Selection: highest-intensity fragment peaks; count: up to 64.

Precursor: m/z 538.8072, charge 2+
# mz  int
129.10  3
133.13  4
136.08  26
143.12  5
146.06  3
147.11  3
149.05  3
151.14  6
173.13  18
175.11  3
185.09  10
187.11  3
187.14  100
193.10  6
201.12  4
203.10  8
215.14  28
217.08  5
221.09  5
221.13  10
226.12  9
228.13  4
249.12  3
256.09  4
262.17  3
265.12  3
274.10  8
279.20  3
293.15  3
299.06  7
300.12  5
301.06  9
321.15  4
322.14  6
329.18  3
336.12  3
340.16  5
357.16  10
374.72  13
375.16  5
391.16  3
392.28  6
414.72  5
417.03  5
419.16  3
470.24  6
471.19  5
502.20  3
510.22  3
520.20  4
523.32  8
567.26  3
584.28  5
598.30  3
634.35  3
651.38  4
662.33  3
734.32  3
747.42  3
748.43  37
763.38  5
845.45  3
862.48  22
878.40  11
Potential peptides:
  TLNPQMLQK(+4) 99%
Modified residues: a SILAC label on K9; Formula: C46H77[2H]4N13O14S; Theoretical neutral mass: 1075.5998 Da; Share of listed intensity explained: 54%; Backbone bonds with an ion: 7 of 8; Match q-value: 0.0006; Protein: Protein SDA1 homolog (SDAD1, Q9NVU7); Protein's organism: Homo sapiens; Order taken from the database: T1-L2
Assignments: 187.14 -> a2; 748.43 -> y6; 215.14 -> b2; 862.48 -> y7; 374.72 -> y6(2+); 357.16 -> PQM internal; 226.12 -> PQ internal; 523.32 -> y4; 470.24 -> PQML internal; 151.14 -> y1; 392.28 -> y3; 340.16 -> NPQ internal; 133.13 -> y1-H2O; 228.13 -> LN internal; 651.38 -> y5; 634.35 -> y5-NH3; 845.45 -> y7-NH3; 329.18 -> b3; 598.30 -> PQMLQ internal; 279.20 -> y2; 262.17 -> y2-NH3

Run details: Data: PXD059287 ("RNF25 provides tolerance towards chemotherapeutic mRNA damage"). Origin (species): Homo sapiens. Experimental condition: strain: HAP1; material: cells; dose: 5 µM; time: 4 hours; extract: diGly (ubiquitin remnant) peptide enrichment. Proteins were proteolysed with trypsin. Setup: Q Exactive Plus, HCD.